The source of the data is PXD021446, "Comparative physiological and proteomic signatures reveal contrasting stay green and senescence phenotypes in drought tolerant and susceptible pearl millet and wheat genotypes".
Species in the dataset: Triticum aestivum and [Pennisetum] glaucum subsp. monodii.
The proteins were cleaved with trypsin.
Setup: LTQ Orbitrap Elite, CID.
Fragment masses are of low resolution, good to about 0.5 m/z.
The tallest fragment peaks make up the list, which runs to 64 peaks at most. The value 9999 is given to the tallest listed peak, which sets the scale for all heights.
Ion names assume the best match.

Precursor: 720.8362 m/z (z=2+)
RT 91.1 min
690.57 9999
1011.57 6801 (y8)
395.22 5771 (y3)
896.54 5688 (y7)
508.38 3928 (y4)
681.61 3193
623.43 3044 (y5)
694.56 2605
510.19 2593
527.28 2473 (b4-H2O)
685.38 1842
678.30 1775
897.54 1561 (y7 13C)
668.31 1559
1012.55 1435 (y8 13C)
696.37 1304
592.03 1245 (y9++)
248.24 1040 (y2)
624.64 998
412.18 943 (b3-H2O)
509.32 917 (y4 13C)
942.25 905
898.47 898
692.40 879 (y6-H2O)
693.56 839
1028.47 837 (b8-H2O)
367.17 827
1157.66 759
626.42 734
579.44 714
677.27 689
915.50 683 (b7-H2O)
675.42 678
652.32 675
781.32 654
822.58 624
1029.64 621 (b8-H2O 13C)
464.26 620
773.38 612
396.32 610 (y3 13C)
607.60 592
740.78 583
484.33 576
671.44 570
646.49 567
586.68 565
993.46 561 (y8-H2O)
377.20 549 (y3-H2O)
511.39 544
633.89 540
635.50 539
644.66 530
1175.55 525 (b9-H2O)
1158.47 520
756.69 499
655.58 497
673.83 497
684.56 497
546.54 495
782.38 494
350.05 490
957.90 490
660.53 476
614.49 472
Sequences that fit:
* EEK(carb)DWSDIFTK, 0.90
Mods: carbamylation on K3; Chemical formula: C64H93N15O23; Error: +0.7 ppm; Cleavages seen: 7 of 10; Precursor neutral mass: 1439.658 Da